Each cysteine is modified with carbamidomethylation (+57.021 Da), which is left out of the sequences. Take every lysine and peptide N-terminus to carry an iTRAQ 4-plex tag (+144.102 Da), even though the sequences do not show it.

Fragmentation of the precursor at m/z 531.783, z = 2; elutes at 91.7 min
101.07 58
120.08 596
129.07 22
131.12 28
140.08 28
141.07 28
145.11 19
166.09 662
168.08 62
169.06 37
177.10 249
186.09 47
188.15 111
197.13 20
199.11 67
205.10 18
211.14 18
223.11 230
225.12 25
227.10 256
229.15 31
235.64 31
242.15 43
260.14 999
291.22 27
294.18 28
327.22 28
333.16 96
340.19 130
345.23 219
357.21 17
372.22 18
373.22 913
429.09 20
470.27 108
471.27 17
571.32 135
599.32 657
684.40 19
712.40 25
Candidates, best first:
- DIPELQGF, 99%
Chemical formula: C46[13C]3H75N10[15N]O15
Intensity explained: 87%
Bonds covered: 7 of 7
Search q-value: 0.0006
Neutral mass: 1061.551 Da
Ions assigned: 260.14 -> b1, 373.22 -> b2, 166.09 -> y1, 599.32 -> b4, 120.08 -> F immonium, 227.10 -> internal PE, 223.11 -> y2, 345.23 -> a2, 571.32 -> a4, 340.19 -> internal IPE, 470.27 -> b3, 333.16 -> y3-H2O, 199.11 -> internal PE-CO, 101.07 -> Q immonium, 186.09 -> internal QG, 242.15 -> internal LQ, 712.40 -> b5, 684.40 -> a5, 145.11 -> cleaved tag, 205.10 -> y2-H2O, 211.14 -> internal IP

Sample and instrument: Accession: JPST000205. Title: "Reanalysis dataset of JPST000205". The sample was sourced from Homo sapiens. Conditions of this sample: strain: HCT116; material: cells; health: colorectal cancer; itraq mix: metastatic clone (116, 117) vs non-metastatic parent clone (114, 115). Proteolysis: trypsin. Tandem mass spectra were obtained on LTQ Orbitrap Velos.